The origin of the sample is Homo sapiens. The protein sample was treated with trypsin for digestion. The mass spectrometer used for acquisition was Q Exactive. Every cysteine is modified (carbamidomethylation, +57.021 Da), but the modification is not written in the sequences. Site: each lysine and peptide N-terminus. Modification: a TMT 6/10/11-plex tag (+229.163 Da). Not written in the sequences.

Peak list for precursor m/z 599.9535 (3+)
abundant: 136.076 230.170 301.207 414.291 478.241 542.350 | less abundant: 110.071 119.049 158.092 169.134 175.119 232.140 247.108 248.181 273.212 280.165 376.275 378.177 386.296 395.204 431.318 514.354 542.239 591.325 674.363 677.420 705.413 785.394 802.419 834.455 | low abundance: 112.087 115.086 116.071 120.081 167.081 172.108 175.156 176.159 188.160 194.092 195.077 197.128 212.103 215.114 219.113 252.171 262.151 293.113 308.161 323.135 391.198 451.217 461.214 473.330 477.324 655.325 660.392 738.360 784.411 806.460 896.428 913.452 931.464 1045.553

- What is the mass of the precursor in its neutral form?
  It comes to 1796.839 Da, via (m/z − 1.00728) × 3.

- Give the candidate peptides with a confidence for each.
  ALQYEQT[+79.9663]LM[+15.9949]YGR, 99%

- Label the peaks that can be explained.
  [(175.119, "y1"), (232.140, "y2"), (395.204, "y3"), (542.239, "y4"), (655.325, "y5"), (301.207, "b1"), (414.291, "b2"), (542.350, "b3"), (705.413, "b4"), (834.455, "b5"), (158.092, "y1-NH3"), (215.114, "y2-NH3"), (378.177, "y3-NH3"), (478.241, "y4-CH4SO"), (591.325, "y5-CH4SO"), (738.360, "y6-H3PO4"), (1045.553, "b7-H3PO4"), (273.212, "a1"), (386.296, "a2"), (514.354, "a3"), (677.420, "a4"), (806.460, "a5"), (293.113, "int(YE)"), (112.087, "imm(R-NH3)"), (136.076, "imm(Y)"), (230.170, "cleaved tag")]

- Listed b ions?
  b1, b2, b3, b4 and b5.

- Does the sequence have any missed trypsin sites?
  No, none.